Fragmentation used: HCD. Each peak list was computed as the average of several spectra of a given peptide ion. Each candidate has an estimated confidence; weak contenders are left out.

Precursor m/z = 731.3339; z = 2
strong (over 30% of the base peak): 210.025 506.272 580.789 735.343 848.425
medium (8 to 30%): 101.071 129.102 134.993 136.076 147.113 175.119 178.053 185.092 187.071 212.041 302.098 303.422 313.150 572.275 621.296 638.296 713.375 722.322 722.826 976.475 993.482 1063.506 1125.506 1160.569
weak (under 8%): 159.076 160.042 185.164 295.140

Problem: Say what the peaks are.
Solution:
y1 +R: 175.119
y4 +PAY: 506.272
y5 +D: 621.296
y6 +N: 735.343
y7 +L: 848.425
y8 +Q: 976.475
y10 +PS: 1160.569
y10 2+: 580.789
y11 2+ +D: 638.296
b2 +GE: 187.071
b3 +D: 302.098
y10-NH3 2+: 572.275
a2: 159.076
precursor-H2O 2+: 722.322
precursor-NH3 2+: 722.826
internal PS: 185.092
internal PSQ-H2O: 295.140
internal PSQ: 313.150
immonium Q: 101.071
immonium Y: 136.076

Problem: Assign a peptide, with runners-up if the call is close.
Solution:
- GEDPSQLNDPAYR (prob. 99%)